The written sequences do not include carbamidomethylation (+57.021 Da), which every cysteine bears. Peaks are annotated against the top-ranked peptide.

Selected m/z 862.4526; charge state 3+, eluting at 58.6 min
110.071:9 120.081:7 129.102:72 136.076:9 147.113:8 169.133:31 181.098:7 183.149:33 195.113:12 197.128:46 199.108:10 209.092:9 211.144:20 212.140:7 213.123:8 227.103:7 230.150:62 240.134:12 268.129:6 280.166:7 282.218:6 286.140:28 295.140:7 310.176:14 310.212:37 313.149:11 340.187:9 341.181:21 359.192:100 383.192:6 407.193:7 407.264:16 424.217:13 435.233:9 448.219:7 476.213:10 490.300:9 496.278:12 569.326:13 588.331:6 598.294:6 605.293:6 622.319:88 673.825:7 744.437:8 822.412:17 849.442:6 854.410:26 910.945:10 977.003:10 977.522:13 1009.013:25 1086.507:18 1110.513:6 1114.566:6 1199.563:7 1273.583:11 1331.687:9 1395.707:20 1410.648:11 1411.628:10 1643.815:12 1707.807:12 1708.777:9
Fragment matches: 110.071 (immonium H), 129.102 (y1-H2O), 136.076 (immonium Y), 147.113 (y1), 169.133 (int. PV-CO), 181.098 (int. PT-H2O), 183.149 (int. PI-CO), 197.128 (int. PV), 199.108 (int. PT), 209.092 (int. EP-H2O), 211.144 (int. PI), 212.140 (b2-H2O), 213.123 (b2-NH3), 227.103 (int. EP), 230.150 (b2), 295.140 (int. PTN-H2O), 310.176 (y2), 310.212 (int. IPV), 313.149 (int. PTN), 340.187 (int. EPI), 341.181 (b3-H2O), 359.192 (b3), 407.193 (y3-NH3), 407.264 (int. PIPV), 424.217 (y3), 435.233 (int. PTVH), 476.213 (int. PTNY), 569.326 (b5), 598.294 (int. PTVHY), 605.293 (y5-NH3), 622.319 (y5), 822.412 (y15-CH4SO^2), 849.442 (y8), 854.410 (y15^2), 910.945 (y16^2), 1009.013 (y18^2), 1110.513 (y10), 1273.583 (y11), 1410.648 (y12), 1643.815 (y15-CH4SO), 1707.807 (y15)
Proposed peptides:
  TKEPIPVLPTVHYNM[+15.9949]GGIPTNYK: 99%
Modified residues: oxidation on M15; Theoretical neutral mass: 2584.3359 Da; Error: +0.0 ppm; Explained intensity: 78%; Bond coverage: 13 of 22; Protein: Succinate dehydrogenase [ubiquinone] flavoprotein subunit, mitochondrial (SDHA, P31040); Taxon: Homo sapiens; Order taken from the database: T1-K2, P4-I5, P6-V7, P9-V11, N14-M15, G16-I18, P19-T20

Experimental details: Organism(s): Homo sapiens. Experimental condition: clinical group: histologically normal; time: adult; material: B cells; extract: basic reversed-phase peptide fractionation; method: basic reversed-phase fractionation, LTQ Orbitrap Elite; fraction: 21. Fragmentation: HCD.